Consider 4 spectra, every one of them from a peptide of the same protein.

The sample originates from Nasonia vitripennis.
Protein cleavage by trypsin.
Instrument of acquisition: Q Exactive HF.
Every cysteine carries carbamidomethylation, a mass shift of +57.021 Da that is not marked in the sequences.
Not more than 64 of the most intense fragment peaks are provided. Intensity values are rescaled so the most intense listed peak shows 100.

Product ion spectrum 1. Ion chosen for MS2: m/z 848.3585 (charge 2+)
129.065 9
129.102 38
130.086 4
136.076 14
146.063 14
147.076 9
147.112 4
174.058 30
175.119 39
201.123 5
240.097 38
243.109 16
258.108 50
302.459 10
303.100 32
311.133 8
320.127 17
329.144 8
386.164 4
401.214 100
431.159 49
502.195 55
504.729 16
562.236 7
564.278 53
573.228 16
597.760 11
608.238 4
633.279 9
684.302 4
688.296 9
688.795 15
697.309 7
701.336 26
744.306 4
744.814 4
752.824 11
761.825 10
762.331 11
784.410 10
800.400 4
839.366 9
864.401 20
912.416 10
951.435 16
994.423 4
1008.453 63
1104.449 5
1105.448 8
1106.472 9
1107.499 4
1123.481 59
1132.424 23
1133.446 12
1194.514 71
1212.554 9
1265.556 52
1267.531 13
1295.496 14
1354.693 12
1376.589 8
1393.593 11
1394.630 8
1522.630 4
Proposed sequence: (+42.01)-MEQAADGSYHYPER
Probability correct: 99%
Matched peaks: 136.076 is immonium Y | 146.063 is a1 | 174.058 is b1 | 175.119 is y1 | 240.097 is internal EQ-H2O | 258.108 is internal EQ | 303.100 is b2 | 311.133 is internal EQA-H2O | 329.144 is internal EQA | 386.164 is internal QAAD | 401.214 is y3 | 431.159 is b3 | 502.195 is b4 | 504.729 is y8^2 | 562.236 is y9^2 | 564.278 is y4 | 573.228 is b5 | 597.760 is y10^2 | 633.279 is y11^2 | 684.302 is y5-NH3 | 688.296 is y12-H2O^2 | 688.795 is y12-NH3^2 | 697.309 is y12^2 | 701.336 is y5 | 752.824 is y13-H2O^2 | 761.825 is y13^2 | 762.331 is y13^2 isotope | 864.401 is y6 | 951.435 is y7 | 1008.453 is y8 | 1123.481 is y9 | 1132.424 is b10 | 1194.514 is y10 | 1265.556 is y11 | 1295.496 is b11 | 1376.589 is y12-NH3 | 1393.593 is y12

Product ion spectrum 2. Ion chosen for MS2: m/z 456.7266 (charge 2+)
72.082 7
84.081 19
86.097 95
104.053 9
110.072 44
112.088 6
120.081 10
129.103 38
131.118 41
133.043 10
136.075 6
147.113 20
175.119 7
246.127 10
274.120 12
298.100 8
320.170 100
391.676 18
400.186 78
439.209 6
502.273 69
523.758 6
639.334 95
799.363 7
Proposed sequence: ICHNVNR
Probability correct: 95%
Matched peaks: 72.082 is immonium V | 86.097 is immonium L/I | 110.072 is immonium H | 112.088 is immonium R-NH3 | 133.043 is immonium C(cam) | 175.119 is y1 | 246.127 is a2 | 274.120 is b2 | 298.100 is internal CH | 320.170 is y5^2 | 391.676 is y6-NH3^2 | 400.186 is y6^2 | 502.273 is y4 | 639.334 is y5 | 799.363 is y6

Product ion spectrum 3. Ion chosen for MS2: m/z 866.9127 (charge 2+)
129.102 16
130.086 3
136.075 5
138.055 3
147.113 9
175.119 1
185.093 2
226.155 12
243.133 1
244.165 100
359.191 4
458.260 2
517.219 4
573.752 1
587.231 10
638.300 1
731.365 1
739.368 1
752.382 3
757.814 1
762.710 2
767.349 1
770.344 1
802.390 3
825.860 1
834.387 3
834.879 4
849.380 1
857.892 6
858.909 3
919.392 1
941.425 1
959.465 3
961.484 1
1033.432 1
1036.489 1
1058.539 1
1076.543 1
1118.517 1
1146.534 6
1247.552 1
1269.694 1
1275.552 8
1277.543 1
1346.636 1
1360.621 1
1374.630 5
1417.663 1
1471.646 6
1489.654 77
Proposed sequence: EGREDGQFNIEVDPK
Probability correct: 99%
Matched peaks: 129.102 is y1-H2O | 130.086 is y1-NH3 | 147.113 is y1 | 226.155 is y2-H2O | 243.133 is internal IE | 244.165 is y2 | 359.191 is y3 | 458.260 is y4 | 517.219 is b9^2 | 573.752 is b10^2 | 587.231 is b5 | 802.390 is y14^2 | 857.892 is prec-H2O^2 | 919.392 is b8 | 961.484 is y8 | 1033.432 is b9 | 1118.517 is a10 | 1146.534 is b10 | 1275.552 is b11 | 1346.636 is a12 | 1374.630 is b12 | 1471.646 is b13-H2O | 1489.654 is b13

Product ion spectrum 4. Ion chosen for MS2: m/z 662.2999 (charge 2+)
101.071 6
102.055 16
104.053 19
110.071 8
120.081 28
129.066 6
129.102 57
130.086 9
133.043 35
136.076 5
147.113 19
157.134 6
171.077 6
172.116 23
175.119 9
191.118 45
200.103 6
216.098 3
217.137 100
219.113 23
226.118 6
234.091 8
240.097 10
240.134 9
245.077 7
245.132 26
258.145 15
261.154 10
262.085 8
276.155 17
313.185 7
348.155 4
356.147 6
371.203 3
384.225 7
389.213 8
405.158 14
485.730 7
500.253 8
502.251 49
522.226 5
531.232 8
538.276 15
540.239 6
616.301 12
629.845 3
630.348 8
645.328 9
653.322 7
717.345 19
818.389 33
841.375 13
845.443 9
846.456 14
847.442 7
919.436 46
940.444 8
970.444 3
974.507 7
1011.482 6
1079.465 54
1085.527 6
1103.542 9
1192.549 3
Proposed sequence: MLCTTTNPEEK
Probability correct: 99%
Matched peaks: 102.055 is immonium E | 104.053 is immonium M | 129.102 is y1-H2O | 130.086 is y1-NH3 | 133.043 is immonium C(cam) | 147.113 is y1 | 216.098 is internal TN | 217.137 is a2 | 234.091 is internal CT-CO | 245.132 is b2 | 258.145 is y2-H2O | 262.085 is internal CT | 276.155 is y2 | 356.147 is internal PEE | 405.158 is b3 | 502.251 is y4 | 531.232 is y9-H2O^2 | 540.239 is y9^2 | 717.345 is y6 | 818.389 is y7 | 919.436 is y8 | 1079.465 is y9 | 1192.549 is y10

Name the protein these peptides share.
GMP synthase (glutamine-hydrolyzing) (A0A7M7QSJ6).

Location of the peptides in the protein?
MEQAADGSYHYPER (1-14), EGREDGQFNIEVDPK (126-140), MLCTTTNPEEK (363-373), ICHNVNR (594-600).

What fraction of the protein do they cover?
6% (47 of 734 residues).